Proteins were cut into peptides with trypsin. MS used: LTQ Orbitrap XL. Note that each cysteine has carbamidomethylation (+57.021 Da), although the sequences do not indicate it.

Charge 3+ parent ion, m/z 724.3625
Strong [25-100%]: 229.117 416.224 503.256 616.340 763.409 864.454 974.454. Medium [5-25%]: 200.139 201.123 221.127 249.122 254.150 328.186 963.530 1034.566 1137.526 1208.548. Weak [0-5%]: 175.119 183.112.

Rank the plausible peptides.
VEVFQQNEYAVTFLSPSGR, 99%

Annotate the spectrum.
175.119 -> y1; 201.123 -> a2; 221.127 -> int(TF-CO); 229.117 -> b2; 249.122 -> int(TF); 328.186 -> b3; 416.224 -> y4; 503.256 -> y5; 616.340 -> y6; 763.409 -> y7; 864.454 -> y8; 963.530 -> y9; 974.454 -> b8; 1034.566 -> y10; 1137.526 -> b9; 1208.548 -> b10

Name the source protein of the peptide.
Uncharacterized protein (PP_5517, A0A140FW72), residues 80 to 98.